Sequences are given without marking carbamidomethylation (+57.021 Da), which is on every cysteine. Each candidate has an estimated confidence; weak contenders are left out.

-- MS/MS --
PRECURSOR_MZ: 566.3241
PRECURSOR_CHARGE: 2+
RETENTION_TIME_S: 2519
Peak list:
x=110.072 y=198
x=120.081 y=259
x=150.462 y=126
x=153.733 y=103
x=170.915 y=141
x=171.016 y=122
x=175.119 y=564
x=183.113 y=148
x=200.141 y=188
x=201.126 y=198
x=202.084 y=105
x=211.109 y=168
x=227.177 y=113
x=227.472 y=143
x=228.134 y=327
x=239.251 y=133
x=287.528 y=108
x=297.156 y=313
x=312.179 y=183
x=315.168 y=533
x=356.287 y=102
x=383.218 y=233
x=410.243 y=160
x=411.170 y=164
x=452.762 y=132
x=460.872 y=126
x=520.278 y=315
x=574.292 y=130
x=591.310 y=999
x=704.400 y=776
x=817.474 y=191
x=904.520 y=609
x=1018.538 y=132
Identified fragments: {"175.119": "y(1) +R", "312.179": "y(2) +H", "383.218": "y(3) +A", "520.278": "y(4) +H", "591.310": "y(5) +A", "704.400": "y(6) +I", "817.474": "y(7) +L", "904.520": "y(8) +S", "452.762": "y(8)++", "1018.538": "y(9) +N", "228.134": "b(2) +LN", "315.168": "b(3) +S", "574.292": "y(5)-NH3", "211.109": "b(2)-NH3", "297.156": "b(3)-H2O", "410.243": "b(4)-H2O", "200.141": "a(2)", "183.113": "int. SL-H2O", "201.126": "int. SL", "202.084": "int. NS", "227.177": "int. LI", "110.072": "imm. H"}
Interpretation: LNSLIAHAHR
Probability correct: 0.99
Theoretical neutral mass: 1130.6309 Da
Precursor mass error: +2.4 ppm
Explained intensity: 81%
Taxon: Homo sapiens
Neutral mass: 1130.634 Da
Termini: one end was not made by the enzyme

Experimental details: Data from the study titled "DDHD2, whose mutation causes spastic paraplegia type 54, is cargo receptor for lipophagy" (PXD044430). Taxonomy: Homo sapiens. The sample: strain: 293T; material: cell lysate; genotype: FLAG-DDHD2 overexpression; treatment: oleic acid; extract: anti-FLAG immunoprecipitation. Proteolysis: trypsin. For these measurements the instrument was Orbitrap Fusion Lumos and fragmentation was done by HCD.